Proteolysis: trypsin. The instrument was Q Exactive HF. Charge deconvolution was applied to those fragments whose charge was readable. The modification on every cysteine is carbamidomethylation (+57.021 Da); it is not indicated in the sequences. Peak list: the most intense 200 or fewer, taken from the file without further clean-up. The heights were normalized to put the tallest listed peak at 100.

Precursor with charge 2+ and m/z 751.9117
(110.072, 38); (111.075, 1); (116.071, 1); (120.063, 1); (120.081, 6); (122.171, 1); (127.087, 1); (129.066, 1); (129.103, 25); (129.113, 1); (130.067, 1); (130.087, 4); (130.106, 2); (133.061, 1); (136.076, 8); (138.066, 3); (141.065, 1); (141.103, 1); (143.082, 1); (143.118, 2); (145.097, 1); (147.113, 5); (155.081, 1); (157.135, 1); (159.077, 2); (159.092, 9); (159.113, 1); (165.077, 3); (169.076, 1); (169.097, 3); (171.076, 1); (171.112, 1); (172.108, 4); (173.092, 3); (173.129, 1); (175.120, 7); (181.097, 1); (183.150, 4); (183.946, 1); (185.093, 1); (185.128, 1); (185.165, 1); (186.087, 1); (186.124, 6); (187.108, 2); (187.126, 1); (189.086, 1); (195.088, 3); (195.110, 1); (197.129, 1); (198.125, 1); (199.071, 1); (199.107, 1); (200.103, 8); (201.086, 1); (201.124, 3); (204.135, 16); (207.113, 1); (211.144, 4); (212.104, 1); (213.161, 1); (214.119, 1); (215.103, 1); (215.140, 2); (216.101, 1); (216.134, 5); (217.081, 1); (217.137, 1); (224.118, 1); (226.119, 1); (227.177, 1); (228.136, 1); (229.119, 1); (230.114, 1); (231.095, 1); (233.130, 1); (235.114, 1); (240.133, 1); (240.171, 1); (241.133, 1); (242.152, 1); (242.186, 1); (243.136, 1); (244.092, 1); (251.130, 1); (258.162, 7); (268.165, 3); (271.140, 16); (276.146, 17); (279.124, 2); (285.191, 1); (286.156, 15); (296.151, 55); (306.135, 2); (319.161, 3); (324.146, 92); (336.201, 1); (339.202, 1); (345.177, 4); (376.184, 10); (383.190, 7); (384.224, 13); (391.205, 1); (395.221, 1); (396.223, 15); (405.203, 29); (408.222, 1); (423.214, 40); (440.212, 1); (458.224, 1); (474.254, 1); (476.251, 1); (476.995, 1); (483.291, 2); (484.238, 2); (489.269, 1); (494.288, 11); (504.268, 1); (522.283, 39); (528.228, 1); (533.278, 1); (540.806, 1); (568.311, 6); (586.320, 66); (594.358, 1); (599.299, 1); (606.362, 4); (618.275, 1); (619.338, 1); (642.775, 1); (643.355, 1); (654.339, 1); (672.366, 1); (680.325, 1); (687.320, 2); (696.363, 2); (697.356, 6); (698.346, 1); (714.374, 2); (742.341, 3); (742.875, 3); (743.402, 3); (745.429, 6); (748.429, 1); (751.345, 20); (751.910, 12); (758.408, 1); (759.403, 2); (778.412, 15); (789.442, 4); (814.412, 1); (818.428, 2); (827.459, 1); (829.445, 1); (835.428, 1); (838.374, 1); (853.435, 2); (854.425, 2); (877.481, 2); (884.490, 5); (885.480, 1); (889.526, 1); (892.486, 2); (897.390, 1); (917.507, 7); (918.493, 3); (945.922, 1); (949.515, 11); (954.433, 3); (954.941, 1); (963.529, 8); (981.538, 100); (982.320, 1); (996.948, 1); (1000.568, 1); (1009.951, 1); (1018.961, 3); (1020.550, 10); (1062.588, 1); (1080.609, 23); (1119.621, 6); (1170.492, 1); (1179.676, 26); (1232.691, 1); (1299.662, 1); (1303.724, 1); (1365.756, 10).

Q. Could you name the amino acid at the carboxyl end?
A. K (lysine).

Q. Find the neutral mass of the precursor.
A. That works out to 1501.809 Da: (m/z − 1.00728) × 2.

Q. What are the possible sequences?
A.
- HWVVPGLQPLGDGK 0.99

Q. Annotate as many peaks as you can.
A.
- 147.113: y1
- 204.135: y2
- 319.161: y3
- 376.184: y4
- 489.269: y5
- 586.320: y6
- 714.374: y7
- 827.459: y8
- 884.490: y9
- 981.538: y10
- 1080.609: y11
- 540.806: y11(2+)
- 1179.676: y12
- 1365.756: y13
- 324.146: b2
- 423.214: b3
- 522.283: b4
- 619.338: b5
- 789.442: b7
- 395.221: b7(2+)
- 917.507: b8
- 129.103: y1-18
- 130.087: y1-17
- 186.124: y2-18
- 187.108: y2-17
- 568.311: y6-18
- 696.363: y7-18
- 697.356: y7-17
- 963.529: y10-18
- 1062.588: y11-18
- 306.135: b2-18
- 405.203: b3-18
- 504.268: b4-18
- 296.151: a2
- 494.288: a4
- 743.402: p-17(2+)
- 751.910: p(2+)
- 127.087: internal PG-28
- 143.118: internal GL-28
- 155.081: internal PG
- 171.112: internal GL
- 183.150: internal PL-28
- 197.129: internal VP
- 198.125: internal QP-28
- 211.144: internal PL
- 226.119: internal QP
- 242.152: internal LQ
- 258.162: internal WV-28
- 268.165: internal PGL
- 286.156: internal WV
- 339.202: internal LQP
- 383.190: internal PLGD
- 396.223: internal PGLQ
- 440.212: internal PLGDG
- 606.362: internal PGLQPL
- 110.072: imm. H
- 159.092: imm. W
- 111.075: imm. H 13C
- 187.126: y2-18 13C